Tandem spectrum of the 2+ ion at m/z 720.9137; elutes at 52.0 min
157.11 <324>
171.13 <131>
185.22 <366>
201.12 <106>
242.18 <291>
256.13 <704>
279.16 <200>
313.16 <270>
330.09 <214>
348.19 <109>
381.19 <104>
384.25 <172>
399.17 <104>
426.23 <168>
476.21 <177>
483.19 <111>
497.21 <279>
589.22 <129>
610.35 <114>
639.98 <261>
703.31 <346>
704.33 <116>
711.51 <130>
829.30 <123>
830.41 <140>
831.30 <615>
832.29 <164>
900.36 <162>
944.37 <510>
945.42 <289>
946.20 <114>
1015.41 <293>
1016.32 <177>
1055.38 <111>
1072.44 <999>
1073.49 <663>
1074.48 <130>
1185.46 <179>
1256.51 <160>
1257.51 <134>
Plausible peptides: {"ALALGALQNIQYR(+10.01)": "99%"}
Calculated monoisotopic mass: 1439.8124 Da
Bond coverage: 9 of 12
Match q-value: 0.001
Protein match: Collagen alpha-1(XII) chain (COL12A1, A0A4X1UX90)
Species: Sus scrofa
Precursor neutral mass: 1439.813 Da
Order not shown by the fragments: A1-A3, Y12-R13
Fragment matches:
348.19: y2
476.21: y3
589.22: y4
703.31: y5
831.30: y6
944.37: y7
1015.41: y8
1072.44: y9
1185.46: y10
256.13: b3
426.23: b5
497.21: b6
610.35: b7
330.09: y2-18
1055.38: y9-17
157.11: a2
185.22: y1 or b2
1256.51: y11 or b12
704.33: y5 13C
832.29: y6 13C
945.42: y7 13C
1016.32: y8 13C
1073.49: y9 13C

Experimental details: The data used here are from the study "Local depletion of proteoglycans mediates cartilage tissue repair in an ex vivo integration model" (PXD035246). Source species: Sus scrofa domesticus. Experimental condition: material: articular cartilage explant; medium: SILAC DMEM with 10% dialyzed FBS, heavy arginine and lysine. The peptides come from proteins digested with trypsin. Tandem mass spectra were obtained on Orbitrap Fusion Lumos by means of HCD fragmentation. Fragments were measured at unit resolution, so match them within 0.5 m/z.